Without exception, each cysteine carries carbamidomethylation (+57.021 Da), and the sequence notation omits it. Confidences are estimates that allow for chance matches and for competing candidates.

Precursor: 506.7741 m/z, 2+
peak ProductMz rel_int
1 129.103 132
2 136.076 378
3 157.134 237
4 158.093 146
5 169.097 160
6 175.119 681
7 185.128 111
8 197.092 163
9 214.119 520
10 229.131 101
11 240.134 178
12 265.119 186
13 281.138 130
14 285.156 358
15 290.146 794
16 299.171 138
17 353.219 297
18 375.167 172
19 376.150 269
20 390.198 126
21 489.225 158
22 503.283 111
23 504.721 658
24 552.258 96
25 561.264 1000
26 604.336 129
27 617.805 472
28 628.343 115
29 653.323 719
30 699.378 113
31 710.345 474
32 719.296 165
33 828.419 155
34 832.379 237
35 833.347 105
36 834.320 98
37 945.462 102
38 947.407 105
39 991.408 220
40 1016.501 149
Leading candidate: AIEAGEVPAR
Confidence: 0.75
Marked peaks: 175.119: y1; 628.343: y6; 699.378: y7; 828.419: y8; 185.128: b2; 158.093: y1-NH3; 229.131: y2-NH3; 157.134: a2

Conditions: Biological source: Moorella thermoacetica ATCC 39073. The sample: strain: ATCC 39073. Peptides were generated by digestion with trypsin. Fragment spectra were generated by HCD and measured on Orbitrap Fusion Lumos.